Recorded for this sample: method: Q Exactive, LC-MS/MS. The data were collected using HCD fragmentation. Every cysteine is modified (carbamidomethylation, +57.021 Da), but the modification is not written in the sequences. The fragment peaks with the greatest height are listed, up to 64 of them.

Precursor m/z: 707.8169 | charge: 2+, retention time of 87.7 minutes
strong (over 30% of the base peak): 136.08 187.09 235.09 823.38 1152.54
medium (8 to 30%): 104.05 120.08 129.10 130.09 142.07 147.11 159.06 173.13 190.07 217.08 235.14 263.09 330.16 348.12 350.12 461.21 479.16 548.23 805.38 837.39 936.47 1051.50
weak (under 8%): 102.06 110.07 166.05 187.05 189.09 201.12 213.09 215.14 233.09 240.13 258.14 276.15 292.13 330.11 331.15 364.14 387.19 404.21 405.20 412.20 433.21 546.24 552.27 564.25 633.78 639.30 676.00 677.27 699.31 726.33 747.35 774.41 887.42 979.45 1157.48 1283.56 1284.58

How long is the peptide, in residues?
It contains 12 residues.

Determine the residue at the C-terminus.
Lysine, K.

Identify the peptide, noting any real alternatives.
MMTDLPSSFEEK
Probability correct: 99%

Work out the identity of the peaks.
| m/z | ion |
|---|---|
| 102.06 | imm E |
| 104.05 | imm M |
| 120.08 | imm F |
| 129.10 | y1-H2O |
| 130.09 | y1-NH3 |
| 147.11 | y1 |
| 189.09 | int TD-CO |
| 217.08 | int TD |
| 233.09 | int MT |
| 235.09 | a2 |
| 258.14 | y2-H2O |
| 263.09 | b2 |
| 276.15 | y2 |
| 330.11 | int MTD-H2O |
| 330.16 | int TDL |
| 348.12 | int MTD |
| 364.14 | b3 |
| 387.19 | y3-H2O |
| 405.20 | y3 |
| 412.20 | y7^2 |
| 461.21 | int MTDL |
| 479.16 | b4 |
| 548.23 | int PSSFE |
| 552.27 | y4 |
| 633.78 | y11-NH3^2 |
| 639.30 | y5 |
| 677.27 | int PSSFEE |
| 699.31 | precursor-NH3^2 |
| 726.33 | y6 |
| 805.38 | y7-H2O |
| 823.38 | y7 |
| 936.47 | y8 |
| 1051.50 | y9 |
| 1152.54 | y10 |

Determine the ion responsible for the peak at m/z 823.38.
The ion y7 accounts for m/z 823.38: the last 7 residues (PSSFEEK), charge 1+.

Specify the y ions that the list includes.
y1, y2, y3, y4, y5, y6, y7, y8, y9 and y10.